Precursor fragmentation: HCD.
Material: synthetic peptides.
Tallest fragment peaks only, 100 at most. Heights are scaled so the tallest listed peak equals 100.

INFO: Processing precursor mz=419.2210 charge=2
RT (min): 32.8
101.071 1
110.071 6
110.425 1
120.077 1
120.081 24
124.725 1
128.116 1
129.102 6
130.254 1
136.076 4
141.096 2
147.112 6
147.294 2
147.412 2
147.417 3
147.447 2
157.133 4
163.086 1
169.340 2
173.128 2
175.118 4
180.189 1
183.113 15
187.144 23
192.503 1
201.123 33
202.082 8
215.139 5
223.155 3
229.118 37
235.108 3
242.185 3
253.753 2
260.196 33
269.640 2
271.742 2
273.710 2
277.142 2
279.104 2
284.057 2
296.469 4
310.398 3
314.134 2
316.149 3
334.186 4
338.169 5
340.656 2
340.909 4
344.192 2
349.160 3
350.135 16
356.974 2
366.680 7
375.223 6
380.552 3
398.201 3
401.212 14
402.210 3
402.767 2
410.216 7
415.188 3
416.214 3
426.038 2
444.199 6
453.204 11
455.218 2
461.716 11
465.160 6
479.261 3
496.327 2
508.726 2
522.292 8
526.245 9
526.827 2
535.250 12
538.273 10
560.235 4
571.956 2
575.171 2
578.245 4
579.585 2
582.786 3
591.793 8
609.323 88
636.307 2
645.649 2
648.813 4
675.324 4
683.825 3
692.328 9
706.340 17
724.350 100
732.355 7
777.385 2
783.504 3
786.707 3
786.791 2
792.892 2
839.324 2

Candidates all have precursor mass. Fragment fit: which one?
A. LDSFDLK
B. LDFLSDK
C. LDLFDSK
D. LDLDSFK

Select A (LDSFDLK).

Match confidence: 99%
Fragment assignments:
ion	m/z
imm(F)	120.08
y1-18	129.10
y1	147.11
a2	201.12
b2	229.12
internal SF	235.11
y2-18	242.19
y2	260.20
b3	316.15
internal DSF	350.14
y3	375.22
p-18(2+)	410.22
internal DSFD	465.16
y4	522.29
b5-18	560.24
b5	578.25
y5	609.32
y6-18	706.34
y6	724.35